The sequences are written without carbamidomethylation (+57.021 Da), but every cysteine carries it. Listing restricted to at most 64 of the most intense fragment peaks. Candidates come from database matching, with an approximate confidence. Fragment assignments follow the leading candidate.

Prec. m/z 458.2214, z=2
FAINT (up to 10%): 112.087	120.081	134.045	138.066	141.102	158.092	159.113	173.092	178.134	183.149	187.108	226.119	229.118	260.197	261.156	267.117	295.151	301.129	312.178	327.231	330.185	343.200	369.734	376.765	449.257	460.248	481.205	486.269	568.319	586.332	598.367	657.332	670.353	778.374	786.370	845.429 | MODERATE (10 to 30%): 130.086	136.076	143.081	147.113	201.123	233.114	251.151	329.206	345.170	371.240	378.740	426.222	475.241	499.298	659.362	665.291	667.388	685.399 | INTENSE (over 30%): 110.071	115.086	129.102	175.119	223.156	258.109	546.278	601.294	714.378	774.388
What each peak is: y1+ +R 175.12; y5+ 665.29; y6+ +I 778.37; b2+ +HI 251.15; b4+ +DD 481.21; y1-NH3+ 158.09; y3-CH4SO+ 371.24; y4-CH4SO+ 486.27; y5-CH4SO+ 601.29; y6-CH4SO+ 714.38; a2+ 223.16; p-CH4SO++ 426.22; imm. H 110.07; imm. R-NH3 112.09
Plausible peptides:
1) HIDDIM[Oxidation]R (confidence 0.99)
Monoisotopic mass: 914.4280 Da | Mass error: +0.3 ppm | Share of listed intensity explained: 35% | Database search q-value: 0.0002 | Neutral mass: 914.428 Da

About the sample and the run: The peptides come from proteins digested with trypsin. Instrument: Orbitrap Exploris 480, HCD.